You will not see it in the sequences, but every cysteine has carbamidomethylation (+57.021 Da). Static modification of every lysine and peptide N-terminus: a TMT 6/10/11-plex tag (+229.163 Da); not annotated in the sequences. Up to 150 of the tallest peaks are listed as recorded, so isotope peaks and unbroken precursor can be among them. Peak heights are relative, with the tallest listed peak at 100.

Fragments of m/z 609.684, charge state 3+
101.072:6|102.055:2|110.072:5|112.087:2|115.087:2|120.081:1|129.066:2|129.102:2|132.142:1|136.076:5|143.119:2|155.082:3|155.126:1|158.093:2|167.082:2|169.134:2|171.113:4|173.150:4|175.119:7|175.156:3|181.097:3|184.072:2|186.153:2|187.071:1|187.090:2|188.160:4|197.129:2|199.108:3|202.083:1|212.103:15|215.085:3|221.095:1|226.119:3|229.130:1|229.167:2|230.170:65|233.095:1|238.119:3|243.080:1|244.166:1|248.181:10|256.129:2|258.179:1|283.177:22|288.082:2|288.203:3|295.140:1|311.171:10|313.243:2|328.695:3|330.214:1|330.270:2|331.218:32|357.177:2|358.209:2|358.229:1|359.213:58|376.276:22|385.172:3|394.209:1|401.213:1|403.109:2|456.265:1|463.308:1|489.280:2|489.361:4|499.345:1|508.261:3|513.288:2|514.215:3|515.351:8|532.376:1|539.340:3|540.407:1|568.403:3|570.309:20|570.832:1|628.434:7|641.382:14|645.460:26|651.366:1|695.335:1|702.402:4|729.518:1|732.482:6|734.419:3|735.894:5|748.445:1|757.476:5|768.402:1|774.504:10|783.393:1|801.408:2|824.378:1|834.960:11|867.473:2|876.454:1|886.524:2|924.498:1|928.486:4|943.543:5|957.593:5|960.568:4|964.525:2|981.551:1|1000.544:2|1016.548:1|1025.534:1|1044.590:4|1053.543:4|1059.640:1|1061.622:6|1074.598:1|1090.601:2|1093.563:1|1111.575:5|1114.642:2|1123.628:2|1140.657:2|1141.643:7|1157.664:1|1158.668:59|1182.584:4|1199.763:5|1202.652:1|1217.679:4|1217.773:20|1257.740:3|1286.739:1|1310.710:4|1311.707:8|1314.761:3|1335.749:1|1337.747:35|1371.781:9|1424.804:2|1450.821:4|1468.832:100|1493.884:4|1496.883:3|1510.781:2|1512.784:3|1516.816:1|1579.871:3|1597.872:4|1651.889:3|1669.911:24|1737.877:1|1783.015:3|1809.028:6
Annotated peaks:
1468.832: y12
230.170: intact tag
1158.668: y8
359.213: b1
331.218: a1
645.460: y3
376.276: y1
570.309: b4
212.103: PGG internal
311.171: PGGV internal
774.504: y4
1371.781: y11
515.351: y2-NH3
1141.643: y8-NH3
628.434: y3-NH3
1061.622: y7
757.476: y4-NH3
943.543: y6-NH3
960.568: y6
1182.584: b10
1044.590: y7-NH3
171.113: PT-CO internal
1053.543: b9
1450.821: y12-H2O
1257.740: y9
385.172: PTGE internal
514.215: PTGEE internal
238.119: PTG-H2O internal
199.108: PT internal
155.082: PG internal
1314.761: y10
181.097: PT-H2O internal
102.055: E immonium
513.288: b3
867.473: b7
112.087: R-NH3 immonium
1140.657: y8-H2O
169.134: VP-CO internal
886.524: y5-NH3
197.129: VP internal
256.129: PTG internal
570.832: y8-H2O++
456.265: b2
924.498: b8
532.376: y2
258.179: y2-NH3++
651.366: b5-H2O
187.071: GE internal
Rank 1: EPGGVPTGEEIRK
Estimated probability: 99%
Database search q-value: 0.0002
From protein: Thymidylate kinase (tmk, P65248)
Location: 37-49
Species: Staphylococcus aureus
Precursor neutral mass: 1826.030 Da

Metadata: The analysed material came from Staphylococcus aureus. Sample conditions: tmt mix: ticagrelor doses and temperatures (2D thermal proteome profiling). Proteins were cut into peptides with trypsin. Measurements were performed with Q Exactive as the instrument.